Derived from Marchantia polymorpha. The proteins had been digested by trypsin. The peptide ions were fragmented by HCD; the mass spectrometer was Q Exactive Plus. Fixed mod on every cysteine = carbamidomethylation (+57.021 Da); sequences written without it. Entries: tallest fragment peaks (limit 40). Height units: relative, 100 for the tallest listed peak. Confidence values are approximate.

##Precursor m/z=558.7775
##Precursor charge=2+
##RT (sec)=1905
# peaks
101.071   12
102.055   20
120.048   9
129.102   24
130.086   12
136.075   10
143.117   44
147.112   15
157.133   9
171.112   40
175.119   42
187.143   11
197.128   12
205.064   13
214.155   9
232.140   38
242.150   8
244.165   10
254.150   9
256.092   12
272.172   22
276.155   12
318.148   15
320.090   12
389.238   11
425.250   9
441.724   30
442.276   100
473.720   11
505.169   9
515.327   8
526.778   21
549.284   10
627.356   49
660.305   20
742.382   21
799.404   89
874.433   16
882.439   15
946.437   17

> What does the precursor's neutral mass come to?
1115.540 Da, the result of (m/z minus 1.00728) times 2.

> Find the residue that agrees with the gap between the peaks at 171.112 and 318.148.
Here the gap is 147.036, a match for methionine (M) with oxidation with its residue mass of 147.035.

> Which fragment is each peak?
101.07 is imm(Q); 143.12 is a2; 171.11 is b2; 175.12 is y1; 205.06 is M(ox)G internal; 232.14 is y2; 254.15 is b3-CH4SO; 318.15 is b3; 320.09 is M(ox)GD internal; 425.25 is y4-NH3; 441.72 is y9-CH4SO²⁺; 442.28 is y4; 473.72 is y9²⁺; 526.78 is precursor-CH4SO²⁺; 627.36 is y6; 742.38 is y7; 799.40 is y8; 882.44 is y9-CH4SO; 946.44 is y9

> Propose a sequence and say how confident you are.
GLM(ox)GDGQPIGR
Assignment confidence: very high

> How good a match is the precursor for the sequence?
Calc. m/z 558.7769, error +1.0 ppm.

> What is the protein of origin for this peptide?
UDP-arabinopyranose mutase (AXG93_3217s1280, A0A176VXV8), residues 229 to 239; it is shared, with other genes numbering 1.